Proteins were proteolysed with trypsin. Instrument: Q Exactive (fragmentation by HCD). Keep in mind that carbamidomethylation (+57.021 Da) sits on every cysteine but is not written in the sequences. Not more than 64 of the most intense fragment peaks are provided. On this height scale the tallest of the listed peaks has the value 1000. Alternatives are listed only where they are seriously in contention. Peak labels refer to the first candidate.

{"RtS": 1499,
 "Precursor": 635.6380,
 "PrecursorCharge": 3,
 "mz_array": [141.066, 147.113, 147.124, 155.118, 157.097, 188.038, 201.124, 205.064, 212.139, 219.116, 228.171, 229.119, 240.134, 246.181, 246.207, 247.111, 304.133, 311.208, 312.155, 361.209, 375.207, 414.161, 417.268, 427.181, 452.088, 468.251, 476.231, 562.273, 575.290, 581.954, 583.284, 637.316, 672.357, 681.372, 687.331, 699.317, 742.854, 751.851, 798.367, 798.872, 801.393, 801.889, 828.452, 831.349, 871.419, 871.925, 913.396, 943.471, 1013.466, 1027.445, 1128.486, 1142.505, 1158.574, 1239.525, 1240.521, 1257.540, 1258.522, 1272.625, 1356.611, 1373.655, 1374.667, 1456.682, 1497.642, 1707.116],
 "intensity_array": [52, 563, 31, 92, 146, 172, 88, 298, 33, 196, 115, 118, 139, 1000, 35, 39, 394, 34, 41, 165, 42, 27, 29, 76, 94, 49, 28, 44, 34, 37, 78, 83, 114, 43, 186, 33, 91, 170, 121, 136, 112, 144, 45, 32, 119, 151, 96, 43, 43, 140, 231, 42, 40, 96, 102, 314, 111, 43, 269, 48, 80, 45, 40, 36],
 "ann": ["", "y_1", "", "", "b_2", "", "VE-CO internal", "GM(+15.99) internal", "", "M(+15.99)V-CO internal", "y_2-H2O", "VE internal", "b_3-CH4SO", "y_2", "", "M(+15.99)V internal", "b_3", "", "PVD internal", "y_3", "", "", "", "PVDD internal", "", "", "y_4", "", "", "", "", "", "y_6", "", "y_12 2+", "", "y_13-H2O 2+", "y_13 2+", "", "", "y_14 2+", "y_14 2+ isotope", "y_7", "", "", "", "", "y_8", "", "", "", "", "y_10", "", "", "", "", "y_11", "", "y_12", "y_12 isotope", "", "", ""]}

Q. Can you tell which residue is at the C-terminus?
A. Lysine, i.e. K.

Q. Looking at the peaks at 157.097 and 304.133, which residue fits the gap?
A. The spacing comes out at 147.036. That corresponds to methionine (M) with oxidation, residue mass 147.035.

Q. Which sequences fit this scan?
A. VGM(+15.99)VETNSQDRPVDDVK 99%

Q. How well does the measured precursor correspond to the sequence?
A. We calculate m/z 635.6388, so the error is -1.3 ppm.

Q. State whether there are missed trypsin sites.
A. Count: 0.

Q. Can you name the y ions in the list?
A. y1, y2, y3, y4, y6, y7, y8, y10, y11, y12, y13 and y14.

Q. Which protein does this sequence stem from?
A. Peptidyl-prolyl cis-trans isomerase-like 1 (PPIL1, Q9Y3C6), residues 142 to 158.